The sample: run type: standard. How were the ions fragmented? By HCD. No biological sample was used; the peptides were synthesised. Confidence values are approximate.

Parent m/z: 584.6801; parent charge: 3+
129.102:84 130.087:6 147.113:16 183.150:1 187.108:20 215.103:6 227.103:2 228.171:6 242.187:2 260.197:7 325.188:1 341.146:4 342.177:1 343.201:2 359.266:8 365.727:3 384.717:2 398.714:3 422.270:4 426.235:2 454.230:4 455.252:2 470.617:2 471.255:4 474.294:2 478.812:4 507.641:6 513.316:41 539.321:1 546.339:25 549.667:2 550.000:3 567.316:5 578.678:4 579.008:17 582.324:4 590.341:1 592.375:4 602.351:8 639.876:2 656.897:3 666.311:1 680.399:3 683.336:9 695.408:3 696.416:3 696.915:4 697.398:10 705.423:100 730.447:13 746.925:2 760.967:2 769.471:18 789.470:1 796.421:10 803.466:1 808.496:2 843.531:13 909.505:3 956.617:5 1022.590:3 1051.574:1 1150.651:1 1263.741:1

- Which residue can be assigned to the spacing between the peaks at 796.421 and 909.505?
  The observed gap, 113.084, agrees with the residue mass of leucine or isoleucine (L/I), 113.084.

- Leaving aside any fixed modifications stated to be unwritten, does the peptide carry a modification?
  The answer is no.

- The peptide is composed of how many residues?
  A total of 15 residues.

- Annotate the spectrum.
  y_1 147.11; y_2 260.20; y_3 359.27; y_4 474.29; y_5 602.35; y_6 730.45; y_6++ 365.73; y_7 843.53; y_7++ 422.27; y_8 956.62; y_8++ 478.81; y_10++ 592.38; y_11++ 656.90; y_12++ 705.42; y_12+++ 470.62; y_13++ 769.47; y_13+++ 513.32; y_14+++ 546.34; b_2 215.10; b_3 343.20; b_6 683.34; b_7 796.42; b_7++ 398.71; b_8 909.51; b_8++ 455.25; b_9 1022.59; b_11++ 639.88; b_13++ 746.93; b_14++ 803.47; y_1-H2O 129.10; y_1-NH3 130.09; y_2-H2O 242.19; y_12-H2O++ 696.42; y_12-NH3++ 696.92; b_3-H2O 325.19; b_6-NH3 666.31; a_2 187.11; p-H2O+++ 578.68; p-NH3+++ 579.01; int. PE 227.10; int. VK 228.17; int. PEN 341.15; int. PENI 454.23; int. KQDV 471.26; int. PENIL 567.32; int. PENILI 680.40

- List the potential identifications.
  DVKPENILIKQDVLK
Conf.: firm